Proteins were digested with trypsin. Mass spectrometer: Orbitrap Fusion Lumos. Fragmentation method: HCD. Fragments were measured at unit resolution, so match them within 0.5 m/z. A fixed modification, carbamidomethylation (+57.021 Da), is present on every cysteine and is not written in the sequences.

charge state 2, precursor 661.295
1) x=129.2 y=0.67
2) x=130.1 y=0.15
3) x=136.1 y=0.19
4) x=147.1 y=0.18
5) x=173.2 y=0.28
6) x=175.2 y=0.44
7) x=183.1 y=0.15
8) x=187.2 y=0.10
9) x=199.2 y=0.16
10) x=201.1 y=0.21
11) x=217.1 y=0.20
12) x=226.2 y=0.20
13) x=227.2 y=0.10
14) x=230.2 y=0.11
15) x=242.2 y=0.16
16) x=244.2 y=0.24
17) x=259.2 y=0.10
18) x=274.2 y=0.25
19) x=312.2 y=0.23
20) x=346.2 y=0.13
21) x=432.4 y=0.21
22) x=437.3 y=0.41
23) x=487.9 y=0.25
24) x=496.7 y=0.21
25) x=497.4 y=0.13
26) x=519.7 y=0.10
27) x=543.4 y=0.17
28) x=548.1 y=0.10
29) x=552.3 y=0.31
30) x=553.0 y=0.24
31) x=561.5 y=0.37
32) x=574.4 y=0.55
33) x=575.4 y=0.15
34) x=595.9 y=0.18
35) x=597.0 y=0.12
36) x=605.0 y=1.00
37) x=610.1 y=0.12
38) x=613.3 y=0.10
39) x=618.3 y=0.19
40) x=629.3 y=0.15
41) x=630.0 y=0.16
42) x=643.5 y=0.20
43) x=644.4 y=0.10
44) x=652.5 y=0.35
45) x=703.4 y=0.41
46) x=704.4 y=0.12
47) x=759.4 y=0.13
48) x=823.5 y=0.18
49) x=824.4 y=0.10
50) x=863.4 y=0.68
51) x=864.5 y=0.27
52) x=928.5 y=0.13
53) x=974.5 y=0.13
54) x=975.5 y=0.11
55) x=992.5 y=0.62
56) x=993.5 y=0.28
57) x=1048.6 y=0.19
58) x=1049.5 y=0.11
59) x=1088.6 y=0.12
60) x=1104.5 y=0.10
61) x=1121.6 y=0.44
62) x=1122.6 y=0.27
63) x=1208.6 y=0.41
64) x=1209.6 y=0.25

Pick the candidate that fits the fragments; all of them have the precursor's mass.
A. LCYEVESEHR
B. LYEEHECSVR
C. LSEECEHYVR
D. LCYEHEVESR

Option C. b and y ion matches: 8 for A, 6 for B, 15 for C and 8 for D.

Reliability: firm
Fragment ions:
* 175.2 = y1
* 274.2 = y2
* 437.3 = y3
* 574.4 = y4
* 703.4 = y5
* 863.4 = y6
* 432.4 = y6++
* 992.5 = y7
* 1121.6 = y8
* 561.5 = y8++
* 1208.6 = y9
* 605.0 = y9++
* 201.1 = b2
* 1048.6 = b8
* 974.5 = y7-H2O
* 1104.5 = y8-NH3
* 183.1 = b2-H2O
* 312.2 = b3-H2O
* 173.2 = a2
* 652.5 = precursor-H2O++
* 136.1 = immonium Y
* 575.4 = y4 isotope
* 704.4 = y5 isotope
* 864.5 = y6 isotope
* 993.5 = y7 isotope
* 1049.5 = b8 isotope
* 1122.6 = y8 isotope
* 1209.6 = y9 isotope